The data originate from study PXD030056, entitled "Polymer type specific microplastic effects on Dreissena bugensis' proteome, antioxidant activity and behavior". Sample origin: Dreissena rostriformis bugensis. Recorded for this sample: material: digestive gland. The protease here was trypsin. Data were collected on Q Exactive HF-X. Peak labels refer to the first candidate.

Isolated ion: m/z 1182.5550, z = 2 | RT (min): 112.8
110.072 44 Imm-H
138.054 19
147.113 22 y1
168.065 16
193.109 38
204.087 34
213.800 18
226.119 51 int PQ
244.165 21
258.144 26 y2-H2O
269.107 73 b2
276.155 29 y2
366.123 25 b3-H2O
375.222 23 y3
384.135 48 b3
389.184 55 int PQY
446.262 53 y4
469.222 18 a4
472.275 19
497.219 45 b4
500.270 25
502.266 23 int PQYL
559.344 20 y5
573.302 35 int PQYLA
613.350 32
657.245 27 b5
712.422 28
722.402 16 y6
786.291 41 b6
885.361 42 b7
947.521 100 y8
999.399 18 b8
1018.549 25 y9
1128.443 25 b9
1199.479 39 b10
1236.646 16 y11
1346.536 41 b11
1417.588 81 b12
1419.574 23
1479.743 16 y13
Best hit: HMDIC(cam)EVNEAFAPQYLAVEK, probability 99%
Formula: C104H158N26O33S2 | Calculated mass: 2363.0926 Da | Mass error: +1.2 ppm | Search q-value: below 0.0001 | Protein: Mitochondrial 3-ketoacyl-coa thiolase (DPMN_008950, A0A9D4N0A8) | Order not shown by the fragments: H1-M2, P13-Q14